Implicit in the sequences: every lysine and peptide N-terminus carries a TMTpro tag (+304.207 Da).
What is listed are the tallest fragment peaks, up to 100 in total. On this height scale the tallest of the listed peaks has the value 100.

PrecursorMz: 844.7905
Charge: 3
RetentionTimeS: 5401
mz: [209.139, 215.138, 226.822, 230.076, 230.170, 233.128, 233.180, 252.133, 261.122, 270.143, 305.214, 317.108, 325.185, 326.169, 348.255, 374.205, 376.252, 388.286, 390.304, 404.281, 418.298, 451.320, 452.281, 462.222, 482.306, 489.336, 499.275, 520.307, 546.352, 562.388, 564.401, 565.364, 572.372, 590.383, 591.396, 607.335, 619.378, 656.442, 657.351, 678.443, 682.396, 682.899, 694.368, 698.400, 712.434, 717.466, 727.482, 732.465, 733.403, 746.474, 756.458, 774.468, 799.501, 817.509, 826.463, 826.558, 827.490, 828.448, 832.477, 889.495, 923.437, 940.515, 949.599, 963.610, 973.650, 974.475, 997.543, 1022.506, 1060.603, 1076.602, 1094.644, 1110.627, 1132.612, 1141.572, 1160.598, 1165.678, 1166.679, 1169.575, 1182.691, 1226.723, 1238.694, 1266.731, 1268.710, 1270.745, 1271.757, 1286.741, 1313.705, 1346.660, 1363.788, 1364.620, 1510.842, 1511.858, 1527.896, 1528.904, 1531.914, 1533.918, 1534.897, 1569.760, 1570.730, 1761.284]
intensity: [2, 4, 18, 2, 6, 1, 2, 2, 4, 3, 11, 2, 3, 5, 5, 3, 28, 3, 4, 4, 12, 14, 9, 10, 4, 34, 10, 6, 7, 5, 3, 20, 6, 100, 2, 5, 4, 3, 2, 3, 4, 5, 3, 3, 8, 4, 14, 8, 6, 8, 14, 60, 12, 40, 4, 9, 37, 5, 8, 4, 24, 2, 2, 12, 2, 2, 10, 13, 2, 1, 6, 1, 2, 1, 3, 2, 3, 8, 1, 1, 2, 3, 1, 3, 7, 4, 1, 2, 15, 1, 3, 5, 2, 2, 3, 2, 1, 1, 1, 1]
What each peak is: 656.442 y6 | 727.482 y7 +A | 826.558 y8 +V | 963.610 y9 +H | 482.306 y9++ | 1094.644 y10 +M | 1165.678 y11 +A | 1266.731 y12 +T | 1363.788 y13 +P | 682.396 y13++ | 1510.842 y14 +F | 520.307 b2 +SQ | 607.335 b3 +S | 694.368 b4 +S | 923.437 b6 +ND | 1022.506 b7 +V | 1169.575 b8 +F | 1569.760 b12 | 974.475 b16++ | 1141.572 a8 | 305.214 whole tag | 682.899 y13++ 13C | 1166.679 y11 13C
Matches: {"SQSSNDVFPTAMHVAALLALR": "99%"}
Calculated mass: 2531.3491 Da | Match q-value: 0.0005

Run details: Enzyme: trypsin. For these measurements the instrument was Orbitrap Fusion Lumos.